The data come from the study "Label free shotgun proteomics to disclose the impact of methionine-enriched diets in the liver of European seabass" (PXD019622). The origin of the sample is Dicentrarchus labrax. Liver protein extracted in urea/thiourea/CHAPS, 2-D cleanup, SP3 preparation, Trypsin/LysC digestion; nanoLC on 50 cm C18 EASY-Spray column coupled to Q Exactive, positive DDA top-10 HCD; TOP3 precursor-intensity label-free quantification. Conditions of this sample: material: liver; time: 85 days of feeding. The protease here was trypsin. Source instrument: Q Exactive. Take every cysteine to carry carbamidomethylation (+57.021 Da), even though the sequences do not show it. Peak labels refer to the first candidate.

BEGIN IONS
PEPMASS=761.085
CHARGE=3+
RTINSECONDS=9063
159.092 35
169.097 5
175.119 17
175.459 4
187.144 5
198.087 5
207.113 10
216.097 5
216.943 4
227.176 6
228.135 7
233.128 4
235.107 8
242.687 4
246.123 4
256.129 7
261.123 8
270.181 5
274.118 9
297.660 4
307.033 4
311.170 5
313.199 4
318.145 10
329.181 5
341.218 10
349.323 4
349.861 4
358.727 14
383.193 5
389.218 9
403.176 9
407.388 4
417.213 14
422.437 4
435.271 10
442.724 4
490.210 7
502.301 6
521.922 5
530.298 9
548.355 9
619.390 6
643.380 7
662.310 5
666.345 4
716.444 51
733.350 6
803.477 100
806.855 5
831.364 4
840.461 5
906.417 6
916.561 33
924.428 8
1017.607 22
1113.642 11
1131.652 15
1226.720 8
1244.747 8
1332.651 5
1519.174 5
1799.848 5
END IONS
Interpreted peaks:
175.119 → y1 +R
435.271 → y3 +FL
548.355 → y4 +I
619.390 → y5 +A
716.444 → y6 +P
358.727 → y6^2
803.477 → y7 +S
916.561 → y8 +I
1017.607 → y9 +T
1131.652 → y10 +N
235.107 → b2 +FS
924.428 → b8
1113.642 → y10-18
1226.720 → y11-18
403.176 → b3-18
490.210 → b4-18
906.417 → b8-18
207.113 → a2
169.097 → internal PA
198.087 → internal NT-18
216.097 → internal NT
227.176 → internal LL
228.135 → internal LN
233.128 → internal PY-28
246.123 → internal SW-28
256.129 → internal SPA
261.123 → internal PY
270.181 → internal GVL
274.118 → internal SW
311.170 → internal LNT-18
318.145 → internal PYG
329.181 → internal LNT
341.218 → internal LLN
417.213 → internal PYGV
530.298 → internal PYGVL
643.380 → internal PYGVLL
159.092 → immonium W
Call: FSWSPYGVLLNTISPAIFLR (prob. 0.99)
Formula: C111H165N25O27 | Theoretical neutral mass: 2280.2307 Da | Matched intensity: 80% | Source protein: Alpha-aminoadipic semialdehyde synthase, mitochondrial (aass, A0A8C4F600) | Protein positions: 687-706 | Neutral mass: 2280.233 Da | Residues the ladder does not order: F1-S2, W3-V8, F18-L19